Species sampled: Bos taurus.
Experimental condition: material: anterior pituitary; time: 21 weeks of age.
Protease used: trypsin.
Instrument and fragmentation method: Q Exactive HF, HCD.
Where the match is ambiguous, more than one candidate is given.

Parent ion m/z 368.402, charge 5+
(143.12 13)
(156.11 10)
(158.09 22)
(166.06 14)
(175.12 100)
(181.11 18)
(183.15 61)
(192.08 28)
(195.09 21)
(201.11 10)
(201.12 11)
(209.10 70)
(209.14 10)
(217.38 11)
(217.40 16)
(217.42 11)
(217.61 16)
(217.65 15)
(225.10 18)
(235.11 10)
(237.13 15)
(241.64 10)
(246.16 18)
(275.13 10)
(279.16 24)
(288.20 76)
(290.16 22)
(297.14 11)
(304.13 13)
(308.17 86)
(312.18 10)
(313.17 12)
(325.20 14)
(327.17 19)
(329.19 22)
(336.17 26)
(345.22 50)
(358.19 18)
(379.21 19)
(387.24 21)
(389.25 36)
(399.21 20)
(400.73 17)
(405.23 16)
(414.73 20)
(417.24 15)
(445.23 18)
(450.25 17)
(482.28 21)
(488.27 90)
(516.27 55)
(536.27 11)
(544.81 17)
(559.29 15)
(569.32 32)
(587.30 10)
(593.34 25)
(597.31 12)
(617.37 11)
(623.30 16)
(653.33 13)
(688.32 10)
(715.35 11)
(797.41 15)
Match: AHVAHHPISDREVTLR
Estimated confidence: 99%
Modifications: none
Molecular formula: C79H128N28O23
Calculated monoisotopic mass: 1836.9707 Da
Intensity explained: 49%
Backbone bonds with an ion: 12 of 15
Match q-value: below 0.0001
Labelled peaks: y1-NH3+ 158.09, y1+ 175.12, a2+ 181.11, internal IS 201.12, b2+ 209.10, internal HH 275.13, y2+ 288.20, b3-H2O+ 290.16, b3+ 308.17, b6++ 327.17, b4+ 379.21, y6++ 387.24, y3+ 389.25, internal HVAH 445.23, y8++ 488.27, b5+ 516.27, y9++ 544.81, y10++ 593.34, y5+ 617.37, b6+ 653.33
Probable second peptide in the scan: HGIPMSHVAR, charge 3, m/z 368.86; its peaks: b2+ 195.09, y2+ 246.16, y3+ 345.22, b4+ 405.23, y4+ 482.28, b5+ 536.27, y5+ 569.32, b6+ 623.30, y7+ 797.41